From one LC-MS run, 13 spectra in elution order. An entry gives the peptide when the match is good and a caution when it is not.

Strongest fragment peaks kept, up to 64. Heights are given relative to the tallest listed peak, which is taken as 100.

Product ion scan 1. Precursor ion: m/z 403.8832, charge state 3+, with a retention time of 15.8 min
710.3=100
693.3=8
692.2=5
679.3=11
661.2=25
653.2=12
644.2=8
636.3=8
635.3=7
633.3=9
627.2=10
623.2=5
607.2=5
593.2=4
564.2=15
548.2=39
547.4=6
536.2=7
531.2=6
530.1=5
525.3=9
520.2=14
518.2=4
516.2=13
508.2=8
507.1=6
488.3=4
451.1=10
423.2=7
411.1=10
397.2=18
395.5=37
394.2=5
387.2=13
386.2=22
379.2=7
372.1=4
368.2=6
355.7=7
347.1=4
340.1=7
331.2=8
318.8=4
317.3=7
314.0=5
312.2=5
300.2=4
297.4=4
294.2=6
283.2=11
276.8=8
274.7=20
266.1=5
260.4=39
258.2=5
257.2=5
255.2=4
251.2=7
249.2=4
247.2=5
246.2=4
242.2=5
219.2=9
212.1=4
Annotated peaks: y2 +IK 260.4, y4 +NN 488.3, b3 +RHE 423.2, b5 +EA 623.2
Peptide: RHEEAVNNIK
ID confidence: 90%

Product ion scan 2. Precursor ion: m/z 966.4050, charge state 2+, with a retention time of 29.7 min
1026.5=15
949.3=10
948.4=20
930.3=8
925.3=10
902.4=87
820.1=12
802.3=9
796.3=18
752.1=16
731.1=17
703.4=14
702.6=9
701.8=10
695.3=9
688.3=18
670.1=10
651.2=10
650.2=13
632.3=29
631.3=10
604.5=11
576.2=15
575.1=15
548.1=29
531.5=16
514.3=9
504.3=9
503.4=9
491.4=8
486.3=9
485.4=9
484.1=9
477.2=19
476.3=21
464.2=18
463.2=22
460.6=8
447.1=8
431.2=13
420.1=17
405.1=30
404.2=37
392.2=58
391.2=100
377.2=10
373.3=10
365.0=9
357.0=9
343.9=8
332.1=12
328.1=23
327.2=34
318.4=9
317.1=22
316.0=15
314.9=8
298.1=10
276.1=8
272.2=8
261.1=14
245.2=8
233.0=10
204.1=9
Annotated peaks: y2 +GK 204.1, y4 +SE 420.1, y5 +Q 548.1, y6 +F 695.3, y7 +T 796.3, y8 +E 925.3, y8++ 463.2, y9 +T 1026.5, b4 431.2, b5-H2O 484.1
Peptide: AVMEADC(cam)ETETFQSEGK
ID confidence: 90%

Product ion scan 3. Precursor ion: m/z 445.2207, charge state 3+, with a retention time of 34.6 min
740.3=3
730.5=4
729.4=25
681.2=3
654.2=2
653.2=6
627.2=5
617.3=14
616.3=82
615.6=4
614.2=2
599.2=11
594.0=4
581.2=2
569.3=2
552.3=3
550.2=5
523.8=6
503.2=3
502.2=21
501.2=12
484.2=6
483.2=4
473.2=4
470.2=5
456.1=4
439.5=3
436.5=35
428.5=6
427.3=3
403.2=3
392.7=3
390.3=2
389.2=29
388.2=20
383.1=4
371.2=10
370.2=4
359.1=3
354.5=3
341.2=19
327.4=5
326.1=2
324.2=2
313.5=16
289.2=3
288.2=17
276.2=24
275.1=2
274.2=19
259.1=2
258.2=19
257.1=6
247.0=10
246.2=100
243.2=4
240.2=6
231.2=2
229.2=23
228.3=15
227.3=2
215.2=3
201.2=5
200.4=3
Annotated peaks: y2 +IR 288.2, y3 +D 403.2, y4 +F 550.2, y5++ +M 341.2
Peptide: FDRPHMFDIR
ID confidence: 80%

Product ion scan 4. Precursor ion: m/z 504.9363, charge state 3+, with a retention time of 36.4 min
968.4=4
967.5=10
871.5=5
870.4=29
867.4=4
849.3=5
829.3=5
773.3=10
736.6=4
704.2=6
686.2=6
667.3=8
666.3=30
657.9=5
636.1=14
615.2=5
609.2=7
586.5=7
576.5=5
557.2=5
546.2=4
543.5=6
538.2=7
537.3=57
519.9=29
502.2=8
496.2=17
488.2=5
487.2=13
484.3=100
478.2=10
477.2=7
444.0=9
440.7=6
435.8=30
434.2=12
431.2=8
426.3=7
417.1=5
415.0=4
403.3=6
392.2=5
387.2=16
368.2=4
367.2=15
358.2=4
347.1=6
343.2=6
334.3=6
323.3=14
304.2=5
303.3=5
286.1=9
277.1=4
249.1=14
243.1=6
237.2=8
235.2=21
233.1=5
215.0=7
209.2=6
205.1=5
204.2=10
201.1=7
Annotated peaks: y2 +GK 204.2, y3 +Y 367.2, y4 +E 496.2, y5 +L 609.2, y6 +G 666.3, y7 +Y 829.3, y10++ +KVD 586.5, y4-H2O 478.2, b8-H2O++ 444.0, a2 201.1, y3 13C 368.2, y6 13C 667.3
Peptide: EVIKVDYGLEYGK
ID confidence: 99%

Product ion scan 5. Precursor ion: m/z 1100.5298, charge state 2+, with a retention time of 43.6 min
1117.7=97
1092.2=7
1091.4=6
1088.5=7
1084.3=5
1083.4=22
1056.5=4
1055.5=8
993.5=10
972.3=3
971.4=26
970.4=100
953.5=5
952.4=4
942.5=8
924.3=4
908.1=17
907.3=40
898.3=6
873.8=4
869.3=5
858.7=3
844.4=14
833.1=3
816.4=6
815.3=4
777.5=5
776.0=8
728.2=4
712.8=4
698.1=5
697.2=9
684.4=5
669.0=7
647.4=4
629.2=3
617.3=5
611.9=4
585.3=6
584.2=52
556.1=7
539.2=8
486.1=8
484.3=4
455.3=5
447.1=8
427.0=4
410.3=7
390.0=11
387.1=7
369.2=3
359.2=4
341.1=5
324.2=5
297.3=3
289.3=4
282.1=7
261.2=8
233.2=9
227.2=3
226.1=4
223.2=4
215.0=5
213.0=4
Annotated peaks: y5 584.2, y9 1117.7, y15++ 907.3, y17++ +GD 993.5, b2 +TL 215.0, b4 +GD 387.1, b5 +P 484.3, b6 +Y 647.4, b7 +E 776.0, b10 +GHI 1083.4, y3-H2O 341.1, b4-H2O 369.2, b6-H2O 629.2, b8-H2O 815.3, a10 1055.5, y8 or b9 970.4, y5 13C 585.3, b10 13C 1084.3
Peptide: TLGDPYEGHIFPC(cam)EPQALR
ID confidence: 99%

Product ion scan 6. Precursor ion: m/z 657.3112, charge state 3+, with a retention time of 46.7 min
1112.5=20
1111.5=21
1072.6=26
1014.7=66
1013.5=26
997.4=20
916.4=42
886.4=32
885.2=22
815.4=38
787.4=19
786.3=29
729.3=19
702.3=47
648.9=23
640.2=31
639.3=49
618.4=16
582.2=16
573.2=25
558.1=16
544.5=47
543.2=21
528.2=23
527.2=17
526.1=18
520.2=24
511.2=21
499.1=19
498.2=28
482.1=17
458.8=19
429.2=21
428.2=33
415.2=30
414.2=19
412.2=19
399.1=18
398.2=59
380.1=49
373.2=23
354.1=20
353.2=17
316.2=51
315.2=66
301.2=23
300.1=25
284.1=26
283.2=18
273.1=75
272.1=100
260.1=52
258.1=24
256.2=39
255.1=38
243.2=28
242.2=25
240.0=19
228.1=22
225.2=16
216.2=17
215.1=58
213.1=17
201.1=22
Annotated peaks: y2 +LK 260.1, y5 +NDE 618.4, y9 1111.5, y2-H2O 242.2, y2-NH3 243.2, b4-H2O 414.2, b7-NH3 729.3
Peptide: TNESSNLIFTNMNDELK
ID confidence: 90%

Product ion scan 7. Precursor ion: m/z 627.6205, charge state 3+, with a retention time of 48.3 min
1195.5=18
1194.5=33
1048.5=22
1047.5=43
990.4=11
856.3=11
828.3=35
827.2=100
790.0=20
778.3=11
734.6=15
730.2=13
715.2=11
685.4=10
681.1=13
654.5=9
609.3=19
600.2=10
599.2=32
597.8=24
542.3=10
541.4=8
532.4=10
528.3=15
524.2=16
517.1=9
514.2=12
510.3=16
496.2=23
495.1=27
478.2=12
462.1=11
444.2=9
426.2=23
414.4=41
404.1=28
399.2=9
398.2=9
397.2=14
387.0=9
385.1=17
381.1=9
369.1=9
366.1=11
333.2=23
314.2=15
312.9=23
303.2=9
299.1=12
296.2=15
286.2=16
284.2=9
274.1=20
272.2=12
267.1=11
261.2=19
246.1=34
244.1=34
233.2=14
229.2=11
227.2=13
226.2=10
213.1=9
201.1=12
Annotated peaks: y2 +WK 333.2, y3 +E 462.1, y4 +H 599.2, y5 +M 730.2, y6 +P 827.2, y7 +Y 990.4, y8 +G 1047.5, y8++ 524.2, y9 +F 1194.5, y9++ 597.8, y10++ +L 654.5, y11++ +C(cam) 734.6, y13++ +DQ 856.3, b3 +GLD 286.2, y3-H2O 444.2, b4-NH3 397.2, y6++ or b4 414.4, y4 13C 600.2, y6 13C 828.3, y8 13C 1048.5, y9 13C 1195.5
Peptide: GLDQC(cam)LFGYPMHEWK
ID confidence: 99%

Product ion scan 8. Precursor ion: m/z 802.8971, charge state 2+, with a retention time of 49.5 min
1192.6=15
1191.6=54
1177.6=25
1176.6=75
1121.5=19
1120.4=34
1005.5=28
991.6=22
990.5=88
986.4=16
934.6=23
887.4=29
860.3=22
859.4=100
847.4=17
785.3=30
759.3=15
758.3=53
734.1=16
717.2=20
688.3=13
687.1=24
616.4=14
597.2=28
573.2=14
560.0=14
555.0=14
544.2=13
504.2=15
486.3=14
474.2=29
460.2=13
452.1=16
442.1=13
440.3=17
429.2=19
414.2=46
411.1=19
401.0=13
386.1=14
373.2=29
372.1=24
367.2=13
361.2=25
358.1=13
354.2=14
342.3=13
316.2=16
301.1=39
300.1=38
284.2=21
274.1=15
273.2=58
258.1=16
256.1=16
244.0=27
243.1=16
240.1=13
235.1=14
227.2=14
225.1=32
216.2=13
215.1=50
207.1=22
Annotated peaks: y8 847.4, y9 +S 934.6, y10 +A 1005.5, y11 +D 1120.4, y12 +A 1191.6, b2 +NW 301.1, b3 +L 414.2, b7 758.3, b2-NH3 284.2, a2 273.2, a3 386.1, b7 13C 759.3, y11 13C 1121.5, y12 13C 1192.6
Peptide: NWLADASLNGSGMLR
ID confidence: 99%

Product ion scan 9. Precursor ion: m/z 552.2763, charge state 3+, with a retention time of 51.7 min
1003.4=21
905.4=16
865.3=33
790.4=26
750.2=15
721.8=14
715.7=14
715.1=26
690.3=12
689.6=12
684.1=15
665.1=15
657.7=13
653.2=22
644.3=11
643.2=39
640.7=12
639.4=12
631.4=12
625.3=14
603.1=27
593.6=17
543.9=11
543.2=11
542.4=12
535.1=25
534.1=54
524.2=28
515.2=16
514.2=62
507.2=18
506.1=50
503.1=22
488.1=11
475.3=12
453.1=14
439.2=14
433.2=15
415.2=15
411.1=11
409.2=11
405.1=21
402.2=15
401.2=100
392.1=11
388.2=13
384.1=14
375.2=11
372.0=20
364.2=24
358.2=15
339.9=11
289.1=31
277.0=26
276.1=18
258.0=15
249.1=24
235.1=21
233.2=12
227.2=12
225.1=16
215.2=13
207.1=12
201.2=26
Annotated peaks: y3 +PER 401.2, y3++ 201.2, y4 +L 514.2, y5 +E 643.2, y6 +F 790.4, y7 +D 905.4, y7++ 453.1, y10++ +DLF 640.7, y11++ +V 690.3, b5 603.1, b7 +FD 865.3, b7++ 433.2, y3-NH3 384.1, y5-H2O 625.3, b2-H2O 258.0, y3 13C 402.2, y4 13C 515.2, y5 13C 644.3
Peptide: M(ox)KVDLFDFELPER
ID confidence: 99%

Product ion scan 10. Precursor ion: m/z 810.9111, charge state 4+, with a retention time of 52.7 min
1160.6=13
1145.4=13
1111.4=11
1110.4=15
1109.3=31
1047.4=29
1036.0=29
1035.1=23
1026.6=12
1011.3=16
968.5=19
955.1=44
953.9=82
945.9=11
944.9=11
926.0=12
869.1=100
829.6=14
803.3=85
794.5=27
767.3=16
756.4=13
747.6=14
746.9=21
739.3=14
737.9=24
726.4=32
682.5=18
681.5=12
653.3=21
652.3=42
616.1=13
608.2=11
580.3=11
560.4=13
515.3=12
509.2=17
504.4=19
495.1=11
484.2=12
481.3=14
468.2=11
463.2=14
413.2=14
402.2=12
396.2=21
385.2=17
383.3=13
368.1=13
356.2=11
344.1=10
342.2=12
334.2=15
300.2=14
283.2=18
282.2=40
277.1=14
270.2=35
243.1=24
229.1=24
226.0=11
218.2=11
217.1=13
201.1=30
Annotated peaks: y3 +NIR 402.2, y4 +L 515.3, y5 +H 652.3, y6 +D 767.3, y9++ +NHT 560.4, y13++ 803.3, y16++ +GLM 953.9, y17++ +Y 1035.1, b2 +VT 201.1, b3 +V 300.2, b4 +L 413.2, b7 +NQT 756.4, y2-H2O 270.2, b3-H2O 282.2, b5-H2O 509.2, y3-NH3 or a4 385.2, b7-NH3 or y18+++ 739.3, y5 13C 653.3
Peptide: VTVLNQTPTAFYGLMLEDQNHTDHLNIR
ID confidence: 99%

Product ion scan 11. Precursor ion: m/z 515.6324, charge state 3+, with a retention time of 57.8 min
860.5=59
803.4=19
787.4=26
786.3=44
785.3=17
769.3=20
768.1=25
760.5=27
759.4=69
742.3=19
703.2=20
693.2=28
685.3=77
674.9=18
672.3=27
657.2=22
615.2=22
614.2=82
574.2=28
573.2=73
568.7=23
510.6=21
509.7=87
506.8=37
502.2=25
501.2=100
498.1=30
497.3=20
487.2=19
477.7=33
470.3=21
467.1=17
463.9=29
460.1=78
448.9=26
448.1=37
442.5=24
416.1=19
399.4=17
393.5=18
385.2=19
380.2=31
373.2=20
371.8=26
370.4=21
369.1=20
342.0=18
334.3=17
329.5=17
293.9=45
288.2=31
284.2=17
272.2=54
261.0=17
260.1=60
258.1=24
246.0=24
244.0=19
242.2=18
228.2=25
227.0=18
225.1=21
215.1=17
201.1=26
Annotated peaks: y2 +LK 260.1, y3 +L 373.2, y4 +S 460.1, y5 +L 573.2, y6 +W 759.4, y6++ 380.2, y7 +T 860.5, b2 +TR 258.1, b4 +QD 501.2, b5 +L 614.2, b6 +A 685.3, b7 +T 786.3, b8++ +W 487.2, b3-NH3 369.1, b8-H2O++ 477.7, prec-H2O+++ 509.7, b4 13C 502.2, y5 13C 574.2, b5 13C 615.2, y6 13C 760.5, b7 13C 787.4
Peptide: TRQDLATWLSLLK
ID confidence: 99%

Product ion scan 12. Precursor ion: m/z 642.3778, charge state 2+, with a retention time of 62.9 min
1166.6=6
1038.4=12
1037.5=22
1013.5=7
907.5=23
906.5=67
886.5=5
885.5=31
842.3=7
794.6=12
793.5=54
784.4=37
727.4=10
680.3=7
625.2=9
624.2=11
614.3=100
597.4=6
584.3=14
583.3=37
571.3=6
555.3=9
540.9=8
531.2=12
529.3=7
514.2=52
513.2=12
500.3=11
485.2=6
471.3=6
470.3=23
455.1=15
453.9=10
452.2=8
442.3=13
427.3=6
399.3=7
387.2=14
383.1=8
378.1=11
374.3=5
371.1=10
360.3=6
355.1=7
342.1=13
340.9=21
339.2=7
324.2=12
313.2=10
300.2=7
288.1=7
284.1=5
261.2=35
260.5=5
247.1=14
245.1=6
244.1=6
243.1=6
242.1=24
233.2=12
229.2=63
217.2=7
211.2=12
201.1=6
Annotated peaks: y2 +EV 247.1, y3 +M 378.1, b4 470.3, b5 +I 583.3, b6 +P 680.3, b7 +I 793.5, b8 +I 906.5, b8++ 453.9, b9 +M 1037.5, b10 +E 1166.6, b3-H2O 339.2, b4-H2O 452.2, a4 442.3, a5 555.3, b4 13C 471.3, b5 13C 584.3, b7 13C 794.6, b8 13C 907.5, b9 13C 1038.4
Peptide: KPMIIPIIMEV
ID confidence: 99%

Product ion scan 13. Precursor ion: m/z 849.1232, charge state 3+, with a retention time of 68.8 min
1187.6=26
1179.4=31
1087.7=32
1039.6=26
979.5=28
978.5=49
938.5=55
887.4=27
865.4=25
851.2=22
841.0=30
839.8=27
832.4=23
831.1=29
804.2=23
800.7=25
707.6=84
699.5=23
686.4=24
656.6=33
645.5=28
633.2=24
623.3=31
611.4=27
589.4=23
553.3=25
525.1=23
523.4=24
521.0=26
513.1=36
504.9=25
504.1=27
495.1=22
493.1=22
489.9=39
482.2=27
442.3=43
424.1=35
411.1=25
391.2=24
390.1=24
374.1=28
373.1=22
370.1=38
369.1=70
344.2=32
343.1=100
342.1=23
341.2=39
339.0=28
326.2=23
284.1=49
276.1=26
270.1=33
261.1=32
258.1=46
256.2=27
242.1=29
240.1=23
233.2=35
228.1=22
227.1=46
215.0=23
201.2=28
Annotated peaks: y3 +PVK 343.1, y4 +V 442.3, y5 +A 513.1, y10 938.5, y11 +T 1039.6, y17++ 841.0, b5 623.3, b7 +EL 865.4, b8 +I 978.5, b8++ 489.9, b14++ 804.2, y3-NH3 326.2, y4-H2O 424.1, b8 13C 979.5
Peptide: HEQIDELIAEAEQTGAAILAVPVK
ID confidence: 90%

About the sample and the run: The sample was obtained from Bacillus subtilis subsp. subtilis NCIB 3610 = ATCC 6051 = DSM 10. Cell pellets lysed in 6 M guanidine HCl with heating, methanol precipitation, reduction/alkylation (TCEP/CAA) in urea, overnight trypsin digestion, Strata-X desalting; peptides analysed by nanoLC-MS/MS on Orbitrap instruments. Sample details: strain: NCIB 3610; material: pellicle biofilm cells; time: 32 h. The digest was prepared with trypsin. Fragmentation by HCD. Fragment masses are of low resolution, good to about 0.5 m/z.